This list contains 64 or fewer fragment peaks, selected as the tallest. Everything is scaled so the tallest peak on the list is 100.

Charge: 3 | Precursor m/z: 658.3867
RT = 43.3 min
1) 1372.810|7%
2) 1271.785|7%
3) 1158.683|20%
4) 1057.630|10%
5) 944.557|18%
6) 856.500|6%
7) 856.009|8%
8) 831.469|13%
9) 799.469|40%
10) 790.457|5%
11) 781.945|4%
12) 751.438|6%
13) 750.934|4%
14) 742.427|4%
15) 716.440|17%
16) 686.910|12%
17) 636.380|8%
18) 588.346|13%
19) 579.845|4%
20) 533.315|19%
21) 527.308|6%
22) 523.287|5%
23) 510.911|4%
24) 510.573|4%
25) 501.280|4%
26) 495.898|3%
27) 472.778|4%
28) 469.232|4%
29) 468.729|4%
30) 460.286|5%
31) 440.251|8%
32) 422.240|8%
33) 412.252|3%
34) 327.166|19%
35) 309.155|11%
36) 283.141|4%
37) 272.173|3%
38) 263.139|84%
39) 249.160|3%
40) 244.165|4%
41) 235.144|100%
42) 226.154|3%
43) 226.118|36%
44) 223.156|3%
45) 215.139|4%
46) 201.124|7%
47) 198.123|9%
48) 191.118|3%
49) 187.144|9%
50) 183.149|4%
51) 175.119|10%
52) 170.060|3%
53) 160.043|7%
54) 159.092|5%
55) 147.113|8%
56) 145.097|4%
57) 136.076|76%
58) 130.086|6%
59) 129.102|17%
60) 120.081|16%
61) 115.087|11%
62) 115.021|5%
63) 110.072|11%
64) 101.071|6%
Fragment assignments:
* 101.071 = immonium Q
* 136.076 = immonium Y
* 175.119 = y1
* 187.144 = int(TI-CO)
* 198.123 = int(PQ-CO)
* 215.139 = int(TI)
* 226.118 = int(PQ)
* 235.144 = a2
* 263.139 = b2
* 309.155 = int(PQT-H2O)
* 327.166 = int(PQT)
* 440.251 = int(LPQT)
* 460.286 = y4
* 472.778 = y8++
* 533.315 = y14+++
* 579.845 = y10++
* 588.346 = y5
* 636.380 = y11++
* 686.910 = y12++
* 716.440 = y6
* 742.427 = y13-NH3++
* 750.934 = y13++
* 751.438 = y13++ M+1
* 790.457 = y14-H2O++
* 799.469 = y14++
* 831.469 = y7
* 856.009 = y15++
* 944.557 = y8
* 1057.630 = y9
* 1158.683 = y10
* 1271.785 = y11
* 1372.810 = y12
Putative peptide: VYLPQTITILDKQATLR, 99%
PTMs: none
Error: +1.3 ppm
Explained intensity: 76%
Bonds covered: 13 of 16
Observed mass: 1972.138 Da
Stretches of unproven order: V1-Y2, A14-L16

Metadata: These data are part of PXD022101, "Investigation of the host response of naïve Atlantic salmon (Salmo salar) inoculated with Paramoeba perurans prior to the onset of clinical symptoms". Biological source: Salmo salar. The sample: material: blood serum. Digestion of the proteins employed trypsin. Run on Q Exactive, fragmented with HCD.